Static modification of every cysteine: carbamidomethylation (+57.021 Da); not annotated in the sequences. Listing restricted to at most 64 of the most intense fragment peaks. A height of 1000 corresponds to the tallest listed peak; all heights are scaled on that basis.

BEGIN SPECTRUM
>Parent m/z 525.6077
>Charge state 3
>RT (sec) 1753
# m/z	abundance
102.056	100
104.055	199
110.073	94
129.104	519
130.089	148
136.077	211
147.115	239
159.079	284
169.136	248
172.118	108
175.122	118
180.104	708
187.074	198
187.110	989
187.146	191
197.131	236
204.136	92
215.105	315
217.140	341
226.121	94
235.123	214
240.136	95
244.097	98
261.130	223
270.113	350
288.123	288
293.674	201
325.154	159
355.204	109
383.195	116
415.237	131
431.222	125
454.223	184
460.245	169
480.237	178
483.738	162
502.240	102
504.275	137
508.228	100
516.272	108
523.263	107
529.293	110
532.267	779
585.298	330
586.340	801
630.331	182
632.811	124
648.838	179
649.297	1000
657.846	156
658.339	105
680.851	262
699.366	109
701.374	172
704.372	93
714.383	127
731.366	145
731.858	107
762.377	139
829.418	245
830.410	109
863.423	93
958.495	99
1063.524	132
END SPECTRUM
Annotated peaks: 175.122 [y1 +R] | 586.340 [y5] | 293.674 [y5^2] | 701.374 [y6 +D] | 415.237 [y7^2 +K] | 529.293 [y9^2 +VE] | 657.846 [y11^2 +QE] | 731.366 [y12^2 +M[Oxidation]] | 261.130 [b2 +LM[Oxidation]] | 585.298 [y10-NH3^2] | 648.838 [y11-H2O^2] | 699.366 [y12-CH4SO^2] | 197.131 [b2-CH4SO] | 504.275 [precursor-CH4SO^3] | 102.056 [Imm-E] | 104.055 [Imm-M]
Potential peptides:
1. LM[Oxidation]QEVEKDPNISR (0.99)
PTMs: oxidation on M2; Chemical formula: C65H111N19O24S; Intensity explained: 23%; Bonds covered: 7 of 12; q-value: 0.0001; Protein match: Cyclic-di-AMP phosphodiesterase (RAK27_13895, A0AAW9K1N6); Location: 397-409; Precursor neutral mass: 1573.801 Da; Order taken from the database: Q3-E4, V5-E6, P9-S12

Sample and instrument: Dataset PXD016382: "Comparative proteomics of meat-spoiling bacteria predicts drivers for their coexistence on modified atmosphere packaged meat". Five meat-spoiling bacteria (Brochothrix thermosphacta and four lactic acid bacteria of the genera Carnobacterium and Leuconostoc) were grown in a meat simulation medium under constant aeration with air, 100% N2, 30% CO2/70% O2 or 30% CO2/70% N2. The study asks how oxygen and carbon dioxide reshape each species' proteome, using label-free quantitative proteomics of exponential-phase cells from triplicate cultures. enzyme=trypsin. These are HCD spectra acquired on Q Exactive HF-X.